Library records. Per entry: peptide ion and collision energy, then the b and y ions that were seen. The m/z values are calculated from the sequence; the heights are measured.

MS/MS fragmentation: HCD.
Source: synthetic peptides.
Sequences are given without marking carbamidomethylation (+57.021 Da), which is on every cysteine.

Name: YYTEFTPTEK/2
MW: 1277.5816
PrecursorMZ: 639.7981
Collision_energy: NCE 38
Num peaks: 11
147.113 11 y1
276.155 17 y2
327.134 15 b2
377.203 14 y3
428.182 3 b3
474.256 100 y4
575.304 17 y5
722.372 11 y6
851.415 6 y7
952.462 15 y8
1115.526 2 y9

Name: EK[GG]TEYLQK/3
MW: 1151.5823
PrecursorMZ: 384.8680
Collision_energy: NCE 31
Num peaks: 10
147.113 53 y1
194.631 6 y3²⁺
275.171 72 y2
372.188 30 b2
388.255 100 y3
473.235 20 b3
551.319 95 y4
680.361 22 y5
765.341 6 b5
781.409 21 y6

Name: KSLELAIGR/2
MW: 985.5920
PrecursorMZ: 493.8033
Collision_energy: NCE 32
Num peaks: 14
175.119 5 y1
216.134 7 b2
232.140 5 y2
329.218 2 b3
345.224 7 y3
416.262 19 y4
458.261 2 b4
529.346 31 y5
571.345 2 b5
642.382 2 b6
658.388 34 y6
755.466 2 b7
771.472 48 y7
858.504 100 y8

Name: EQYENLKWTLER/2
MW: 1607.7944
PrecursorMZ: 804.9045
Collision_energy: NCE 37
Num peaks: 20
175.119 52 y1
258.108 53 b2
304.162 12 y2
416.737 4 y6²⁺
417.246 18 y3
421.172 9 b3
473.279 1 y7²⁺
518.293 52 y4
530.301 3 y8²⁺
550.214 2 b4
594.822 2 y9²⁺
653.327 2 b10²⁺
676.354 8 y10²⁺
704.373 100 y5
777.341 2 b6
832.468 77 y6
945.552 32 y7
1059.595 49 y8
1188.637 39 y9
1351.700 42 y10

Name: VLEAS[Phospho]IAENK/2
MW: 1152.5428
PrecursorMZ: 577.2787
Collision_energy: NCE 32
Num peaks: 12
147.113 20 y1
213.160 100 b2
261.156 49 y2
342.202 19 b3
390.198 28 y3
461.235 81 y4
527.744 7 y9²⁺
574.320 24 y5
741.318 18 y6
812.355 18 y7
941.398 19 y8
1054.482 14 y9

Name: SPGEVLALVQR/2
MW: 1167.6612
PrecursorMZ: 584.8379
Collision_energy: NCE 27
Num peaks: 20
175.119 6 y1
185.092 23 b2
242.114 13 b3
303.178 10 y2
371.156 48 b4
402.246 19 y3
470.225 35 b5
492.795 1 y9²⁺
515.330 30 y4
541.322 54 y10²⁺
583.309 15 b6
586.367 74 y5
654.346 10 b7
699.451 100 y6
767.430 6 b8
798.520 66 y7
866.498 3 b9
984.584 49 y9
994.557 2 b10
1081.636 2 y10